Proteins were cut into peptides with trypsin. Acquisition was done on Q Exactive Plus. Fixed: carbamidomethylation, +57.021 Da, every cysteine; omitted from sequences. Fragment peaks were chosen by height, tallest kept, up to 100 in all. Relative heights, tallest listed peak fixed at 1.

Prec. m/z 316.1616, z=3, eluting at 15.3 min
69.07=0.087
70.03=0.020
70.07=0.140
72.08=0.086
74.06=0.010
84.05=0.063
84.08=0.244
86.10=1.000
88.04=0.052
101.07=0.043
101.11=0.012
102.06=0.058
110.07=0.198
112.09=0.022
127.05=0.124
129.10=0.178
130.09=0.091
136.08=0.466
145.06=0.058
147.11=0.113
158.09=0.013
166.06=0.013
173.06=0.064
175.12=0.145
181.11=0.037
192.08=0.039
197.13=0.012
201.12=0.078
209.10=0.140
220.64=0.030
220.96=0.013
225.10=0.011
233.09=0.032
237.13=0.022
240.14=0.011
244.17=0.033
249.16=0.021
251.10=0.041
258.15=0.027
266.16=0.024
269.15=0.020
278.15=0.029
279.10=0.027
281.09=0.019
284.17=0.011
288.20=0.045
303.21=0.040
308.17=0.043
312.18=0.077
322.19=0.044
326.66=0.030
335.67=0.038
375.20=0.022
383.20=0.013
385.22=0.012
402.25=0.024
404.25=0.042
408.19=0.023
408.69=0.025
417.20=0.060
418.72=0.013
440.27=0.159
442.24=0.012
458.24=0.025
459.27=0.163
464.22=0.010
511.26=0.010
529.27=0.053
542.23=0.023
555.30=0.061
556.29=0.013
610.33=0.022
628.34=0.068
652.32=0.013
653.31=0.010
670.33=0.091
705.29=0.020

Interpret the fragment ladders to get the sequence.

Neutral precursor mass: 945.463 Da, from m/z 316.1616 at charge 3+.

From the C-terminus, the y series, with water plus one proton (19.018) as its origin:
y1 147.11: +128.09 = K
y2 303.21: +156.10 = R
y3 440.27: +137.06 = H
y4 555.30: +115.03 = D
y5 670.33: +115.03 = D
Last y ion to MH+: 276.14 = a gap that could be L/I + Y

Result: [gap 276.14]DDHRK, incomplete where a mass is shown.

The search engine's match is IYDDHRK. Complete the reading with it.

The gap of 276.14 is IY, calculated 276.147.
Its calculated mass is 945.467 Da, and the precursor gives 945.463.

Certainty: 0.99
Marked peaks:
74.06  y1 2+
84.08  imm K-NH3
86.10  imm L/I
88.04  imm D
101.11  imm K
110.07  imm H
112.09  imm R-NH3
129.10  y1-H2O
130.09  y1-NH3
136.08  imm Y
147.11  y1
220.64  y3 2+
249.16  a2
251.10  int. YD-CO
269.15  y4-H2O 2+
278.15  y4 2+
279.10  int. YD
303.21  y2
326.66  y5-H2O 2+
335.67  y5 2+
408.19  y6-H2O 2+
417.20  y6 2+
440.27  y3
555.30  y4
652.32  y5-H2O
670.33  y5